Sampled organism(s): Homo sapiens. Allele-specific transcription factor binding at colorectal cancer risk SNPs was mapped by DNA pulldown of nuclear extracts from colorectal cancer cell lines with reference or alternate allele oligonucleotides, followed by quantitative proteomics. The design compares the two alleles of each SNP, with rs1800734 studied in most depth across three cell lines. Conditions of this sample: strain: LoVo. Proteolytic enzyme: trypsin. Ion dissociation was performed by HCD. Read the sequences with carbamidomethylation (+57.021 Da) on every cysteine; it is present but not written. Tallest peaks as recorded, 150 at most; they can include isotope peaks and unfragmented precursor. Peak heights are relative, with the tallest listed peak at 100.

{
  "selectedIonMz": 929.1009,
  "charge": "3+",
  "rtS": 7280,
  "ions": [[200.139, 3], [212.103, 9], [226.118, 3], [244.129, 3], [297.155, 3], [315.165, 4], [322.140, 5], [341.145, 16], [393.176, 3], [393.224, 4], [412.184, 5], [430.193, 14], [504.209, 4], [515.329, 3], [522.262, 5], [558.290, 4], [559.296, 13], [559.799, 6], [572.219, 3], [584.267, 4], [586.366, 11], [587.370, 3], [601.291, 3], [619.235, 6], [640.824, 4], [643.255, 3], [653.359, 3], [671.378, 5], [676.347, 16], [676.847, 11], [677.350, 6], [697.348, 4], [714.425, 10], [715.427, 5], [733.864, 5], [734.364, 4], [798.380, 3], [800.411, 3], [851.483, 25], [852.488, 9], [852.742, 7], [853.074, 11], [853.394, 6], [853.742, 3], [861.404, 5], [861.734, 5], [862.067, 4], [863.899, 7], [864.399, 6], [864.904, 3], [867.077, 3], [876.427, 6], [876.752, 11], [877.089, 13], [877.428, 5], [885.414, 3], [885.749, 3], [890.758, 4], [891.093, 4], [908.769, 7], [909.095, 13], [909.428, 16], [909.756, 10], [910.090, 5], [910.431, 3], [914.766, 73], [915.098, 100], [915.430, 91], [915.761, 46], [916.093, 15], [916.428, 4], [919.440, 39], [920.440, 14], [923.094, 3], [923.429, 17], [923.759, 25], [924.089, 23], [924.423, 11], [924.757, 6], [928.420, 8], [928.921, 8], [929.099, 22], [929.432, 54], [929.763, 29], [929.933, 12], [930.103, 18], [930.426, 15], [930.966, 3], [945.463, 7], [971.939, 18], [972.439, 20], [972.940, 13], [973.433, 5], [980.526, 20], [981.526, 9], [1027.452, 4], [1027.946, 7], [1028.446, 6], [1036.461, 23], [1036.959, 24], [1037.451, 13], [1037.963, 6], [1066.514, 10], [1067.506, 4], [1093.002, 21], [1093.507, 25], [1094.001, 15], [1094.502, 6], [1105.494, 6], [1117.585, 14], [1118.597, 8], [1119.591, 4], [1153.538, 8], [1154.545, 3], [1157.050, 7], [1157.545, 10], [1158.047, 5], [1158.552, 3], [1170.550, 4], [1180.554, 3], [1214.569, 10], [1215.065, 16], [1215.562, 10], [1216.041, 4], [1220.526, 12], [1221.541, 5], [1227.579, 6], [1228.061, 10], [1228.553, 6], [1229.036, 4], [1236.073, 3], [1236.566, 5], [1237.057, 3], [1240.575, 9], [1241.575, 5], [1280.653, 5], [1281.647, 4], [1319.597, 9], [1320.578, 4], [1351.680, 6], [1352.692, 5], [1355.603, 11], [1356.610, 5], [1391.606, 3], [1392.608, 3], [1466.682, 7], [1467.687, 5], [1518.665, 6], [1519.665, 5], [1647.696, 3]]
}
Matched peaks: y4 (515.329), y5 +A (586.366), y6 +Q (714.425), y7 +H (851.483), y8 +E (980.526), y9 +H (1117.585), y9 2+ (559.296), y10 +Y (1280.653), y10 2+ (640.824), y11 +A (1351.680), y11 2+ (676.347), y12 2+ +D (733.864), y13 2+ +E (798.380), y14 2+ +M (863.899), y16 2+ +SE (971.939), y17 2+ +E (1036.461), y18 2+ +L (1093.002), y19 2+ +K (1157.050), y20 2+ +D (1214.569), y21 3+ +K (852.742), y22 3+ +A (876.427), b5 (601.291), y17-H2O 2+ (1027.452), y17-NH3 2+ (1027.946), b3-NH3 (341.145), b5-NH3 (584.267), b6-NH3 (697.348), parent-H2O 3+ (923.094), parent-NH3 3+ (923.429), parent 3+ (929.099), internal AKD (315.165), y9 2+ isotope (559.799), y5 isotope (587.370), y11 2+ isotope (676.847), y11 2+ 2nd isotope (677.350), y6 isotope (715.427), y12 2+ isotope (734.364), y7 isotope (852.488), y21 3+ isotope (853.074), y14 2+ isotope (864.399), y14 2+ 2nd isotope (864.904), parent-NH3 3+ isotope (923.759), parent-NH3 3+ 2nd isotope (924.089), parent-NH3 3+ 3rd isotope (924.423), parent 3+ isotope (929.432), parent 3+ 2nd isotope (929.763), parent 3+ 3rd isotope (930.103), y16 2+ isotope (972.439), y16 2+ 2nd isotope (972.940), y16 2+ 3rd isotope (973.433), y8 isotope (981.526), y17-NH3 2+ isotope (1028.446), y17 2+ isotope (1036.959), y18 2+ isotope (1093.507), y18 2+ 2nd isotope (1094.001), y18 2+ 3rd isotope (1094.502), y9 isotope (1118.597), y9 2nd isotope (1119.591), y19 2+ isotope (1157.545), y19 2+ 2nd isotope (1158.047), y19 2+ 3rd isotope (1158.552), y20 2+ isotope (1215.065), y20 2+ 2nd isotope (1215.562), y10 isotope (1281.647), y11 isotope (1352.692)
Possible sequences:
  (carb)-DAKDKLESEMEDAYHEHQANLLR (0.95)
Neutral mass: 2784.281 Da